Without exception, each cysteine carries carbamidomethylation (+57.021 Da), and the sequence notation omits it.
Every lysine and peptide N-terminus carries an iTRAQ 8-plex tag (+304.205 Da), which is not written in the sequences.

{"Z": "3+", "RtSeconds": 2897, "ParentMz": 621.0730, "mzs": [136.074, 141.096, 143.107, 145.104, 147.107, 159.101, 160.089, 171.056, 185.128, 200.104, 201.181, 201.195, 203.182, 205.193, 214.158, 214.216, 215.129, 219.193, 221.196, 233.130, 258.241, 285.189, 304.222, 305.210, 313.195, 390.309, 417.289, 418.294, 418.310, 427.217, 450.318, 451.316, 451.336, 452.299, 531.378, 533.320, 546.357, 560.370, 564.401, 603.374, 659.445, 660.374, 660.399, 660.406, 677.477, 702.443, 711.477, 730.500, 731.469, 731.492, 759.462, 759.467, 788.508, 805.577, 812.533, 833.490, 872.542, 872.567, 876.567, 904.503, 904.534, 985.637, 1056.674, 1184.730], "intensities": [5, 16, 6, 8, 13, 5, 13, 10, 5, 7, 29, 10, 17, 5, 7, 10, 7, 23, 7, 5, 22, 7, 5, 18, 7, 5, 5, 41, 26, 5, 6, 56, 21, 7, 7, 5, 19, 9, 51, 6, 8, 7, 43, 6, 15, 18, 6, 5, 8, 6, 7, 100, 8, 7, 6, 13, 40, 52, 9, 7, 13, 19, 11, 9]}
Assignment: LQGGVLLAQILK
Match confidence: high, 99%
Modifications: only the fixed ones; Formula: C72[13C]14H153N21[15N]2O21; Explained intensity: 49%; Cleavages seen: 11 of 11; Source protein: Lysosomal acid phosphatase (Acp2, P24638); Residues: 255-266; Stretches of unproven order: none
Ions assigned:
185.128,int(LA)
200.104,int(AQ)
305.210,tag ion
390.309,a(1)
418.294,b(1)
451.316,y(1)
546.357,b(2)
564.401,y(2)
603.374,b(3)
660.399,b(4)
677.477,y(3)
731.469,a(5)
759.467,b(5)
788.508,y(4)-NH3
872.542,b(6)
876.567,y(5)
985.637,b(7)
1056.674,b(8)
1184.730,b(9)

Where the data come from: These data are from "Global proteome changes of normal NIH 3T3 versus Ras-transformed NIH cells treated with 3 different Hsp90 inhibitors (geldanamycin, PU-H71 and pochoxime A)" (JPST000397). The analysed material came from Mus musculus. Cell pellets after 24 h inhibitor or DMSO treatment; tryptic digestion, iTRAQ 8-plex labelling, peptide fractionation, LC-MS/MS on TripleTOF 5600, quantification with ProteinPilot. The proteins had been digested by trypsin. Note that the instrument was TripleTOF 5600.